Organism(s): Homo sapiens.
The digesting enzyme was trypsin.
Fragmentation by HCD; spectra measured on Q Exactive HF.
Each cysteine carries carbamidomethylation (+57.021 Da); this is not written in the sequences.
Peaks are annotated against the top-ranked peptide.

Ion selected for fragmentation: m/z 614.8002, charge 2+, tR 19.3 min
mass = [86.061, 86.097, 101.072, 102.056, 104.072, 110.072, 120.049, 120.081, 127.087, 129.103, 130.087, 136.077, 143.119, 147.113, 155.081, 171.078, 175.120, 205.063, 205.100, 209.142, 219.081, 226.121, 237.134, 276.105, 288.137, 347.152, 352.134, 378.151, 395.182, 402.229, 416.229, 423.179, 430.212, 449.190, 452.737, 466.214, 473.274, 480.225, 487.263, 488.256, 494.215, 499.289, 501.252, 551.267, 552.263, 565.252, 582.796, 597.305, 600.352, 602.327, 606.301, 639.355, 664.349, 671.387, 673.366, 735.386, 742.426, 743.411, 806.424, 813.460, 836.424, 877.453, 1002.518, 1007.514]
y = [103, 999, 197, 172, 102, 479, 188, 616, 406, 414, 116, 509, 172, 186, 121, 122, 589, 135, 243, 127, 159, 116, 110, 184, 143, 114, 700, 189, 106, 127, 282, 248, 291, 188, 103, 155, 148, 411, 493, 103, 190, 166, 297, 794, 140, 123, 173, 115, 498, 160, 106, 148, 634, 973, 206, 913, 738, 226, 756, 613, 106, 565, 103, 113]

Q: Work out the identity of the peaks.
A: 86.10 (immonium L/I), 120.08 (immonium F), 175.12 (y1), 205.10 (b2), 276.11 (internal GM(ox)A), 288.14 (b3-CH4SO), 352.13 (b3), 416.23 (y4-CH4SO), 423.18 (b4), 430.21 (b5-CH4SO), 466.21 (a5), 480.23 (y4), 487.26 (y5-CH4SO), 494.22 (b5), 501.25 (b6-CH4SO), 551.27 (y5), 565.25 (b6), 582.80 (precursor-CH4SO^2), 600.35 (y6-CH4SO), 664.35 (y6), 671.39 (y7-CH4SO), 735.39 (y7), 742.43 (y8-CH4SO), 806.42 (y8), 813.46 (y9-CH4SO), 877.45 (y9)

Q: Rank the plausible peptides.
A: FGM(ox)AAALAGTM(ox)R [99%]

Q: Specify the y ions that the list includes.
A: y1, y4, y5, y6, y7, y8 and y9.

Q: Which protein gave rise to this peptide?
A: Very long-chain specific acyl-CoA dehydrogenase, mitochondrial (ACADVL, P49748), residues 342 to 353.

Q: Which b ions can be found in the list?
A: b2, b3, b4, b5 and b6.